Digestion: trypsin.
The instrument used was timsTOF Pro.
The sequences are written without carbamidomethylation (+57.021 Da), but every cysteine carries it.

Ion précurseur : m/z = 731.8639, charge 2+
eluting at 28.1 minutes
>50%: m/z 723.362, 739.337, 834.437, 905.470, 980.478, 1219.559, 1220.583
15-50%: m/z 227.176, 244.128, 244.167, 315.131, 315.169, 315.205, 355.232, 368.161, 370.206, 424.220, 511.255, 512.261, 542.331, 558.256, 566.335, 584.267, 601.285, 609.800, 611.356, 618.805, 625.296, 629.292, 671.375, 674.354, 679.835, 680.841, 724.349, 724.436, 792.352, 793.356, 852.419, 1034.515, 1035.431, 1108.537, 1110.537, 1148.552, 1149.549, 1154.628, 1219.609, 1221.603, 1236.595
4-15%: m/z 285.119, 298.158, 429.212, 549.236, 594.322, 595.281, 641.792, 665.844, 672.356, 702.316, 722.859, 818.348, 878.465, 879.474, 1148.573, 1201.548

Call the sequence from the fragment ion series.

The precursor ion (m/z 731.8639, charge 2+) has a neutral mass of 1461.713 Da.

y ladder from the C-terminus, baseline water + proton = 19.018:
y2 244.167: +225.149 = a gap that could be K + P
y3 315.205: +71.038 = A
y5 542.331: +227.126 = a gap that could be A + R, or L/I + N, or Q + V
y6 671.375: +129.044 = E
y7 834.437: +163.062 = Y
y8 905.470: +71.033 = A
y9 1034.515: +129.045 = E
y10 1148.552: +114.037 = N
y11 1219.609: +71.057 = A
From the last y ion up to MH+: 243.11 = a gap that could be D + K, or G + W

b series | from N-terminus | start H+ (1.007):
b2 244.128: +243.121 = a gap that could be D + K, or G + W, or R + S
b3 315.169: +71.041 = A
b4 429.212: +114.043 = N
b5 558.256: +129.044 = E
b6 629.292: +71.036 = A
b7 792.352: +163.060 = Y
b9 1035.431: +243.079 = a gap that could be D + Q, or E + N
b11 1219.559: +184.128 = a gap that could be A + L/I
Delta (MH+ - H2O - last b): 225.15 = a gap that could be K + P

Joining the ladders at b 1035.431 and y 542.331: 114.03 = N
Joining the ladders at b 1035.431 and y 315.205: 113.09 = L/I

Combined: <gap 243.121>ANEAYENLA<gap 225.149>. These steps give only the mass of each gap. I and L are not distinguished.

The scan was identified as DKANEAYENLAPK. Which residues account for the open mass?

The gap of 243.121 is DK, calculated 243.122.
The gap of 225.149 is PK, calculated 225.148.
Total: 1461.710 Da calculated, 1461.713 Da from the precursor.

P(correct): 99%
What each peak is:
y8+	905.470
precursor-NH3++	723.362
y7+	834.437
b11+	1219.559
b5+	558.256
b11-H2O++	601.285
y2+	244.167
b3+	315.169
b6+	629.292
y9+	1034.515
b9+	1035.431
y10+	1148.552
y6+	671.375
y5+	542.331
y12++	674.354
y11+	1219.609
y3+	315.205
int(ANE)	315.131
b7+	792.352
b2+	244.128
b11-H2O+	1201.548
precursor-H2O++	722.859
y12-NH3++	665.844
b4+	429.212